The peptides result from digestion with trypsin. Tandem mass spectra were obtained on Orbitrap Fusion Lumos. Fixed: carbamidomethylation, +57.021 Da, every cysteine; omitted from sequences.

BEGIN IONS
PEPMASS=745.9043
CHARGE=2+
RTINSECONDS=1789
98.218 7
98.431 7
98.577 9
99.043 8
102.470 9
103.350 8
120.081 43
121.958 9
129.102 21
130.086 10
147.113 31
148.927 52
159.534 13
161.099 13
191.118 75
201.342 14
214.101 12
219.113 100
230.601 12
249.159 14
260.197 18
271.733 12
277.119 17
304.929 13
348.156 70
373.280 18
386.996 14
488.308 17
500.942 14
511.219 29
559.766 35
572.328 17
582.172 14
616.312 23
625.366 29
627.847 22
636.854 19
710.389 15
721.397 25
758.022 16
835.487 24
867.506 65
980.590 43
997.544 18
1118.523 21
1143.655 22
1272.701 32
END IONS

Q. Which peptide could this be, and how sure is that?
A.
1. AFEYINKHDLLK (0.99)

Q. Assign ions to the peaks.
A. y1 +K at 147.113, y2 +L at 260.197, y3 +L at 373.280, y4 +D at 488.308, y5 +H at 625.366, y7 +NK at 867.506, y8 +I at 980.590, y9 +Y at 1143.655, y9 2+ at 572.328, y10 +E at 1272.701, y10 2+ at 636.854, y11 2+ +F at 710.389, b2 +AF at 219.113, b3 +E at 348.156, b4 +Y at 511.219, b9 at 1118.523, b9 2+ at 559.766, b10 2+ +L at 616.312, y1-H2O at 129.102, y1-NH3 at 130.086, y10-H2O 2+ at 627.847, a2 at 191.118, FE internal at 277.119, imm. F at 120.081

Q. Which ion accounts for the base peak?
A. m/z 219.113 corresponds to b2, i.e. the first 2 residues (AF), charge 1+.